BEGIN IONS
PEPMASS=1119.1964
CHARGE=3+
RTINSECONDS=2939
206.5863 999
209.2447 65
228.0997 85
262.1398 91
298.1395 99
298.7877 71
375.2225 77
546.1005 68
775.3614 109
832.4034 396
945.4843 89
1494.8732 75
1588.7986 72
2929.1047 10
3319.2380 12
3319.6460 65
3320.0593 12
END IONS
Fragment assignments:
262.1398,y2 +DK
375.2225,y3 +I
832.4034,y8
945.4843,y9 +L
228.0997,b3-H2O
298.1395,int PEA
Proposed peptide: SSATAEDLPEASFAGQQETYLDVLGADDVIDK
Est. probability: 0.60
Neutral mass: 3354.567 Da

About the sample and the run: The sample comes from Pyrococcus furiosus. Conditions of this sample: strain: HisOnly; material: His-tag affinity eluate from cell lysate; genotype: plasmid expressing 6xHis-tag only; treatment: pulldown bait: His-tag only (control); time: 12 hours growth; medium: half-strength SME with yeast extract, peptone, pyruvate; setting: 95 °C, anaerobic. The digesting enzyme was trypsin. Instrument of acquisition: Q Exactive HF.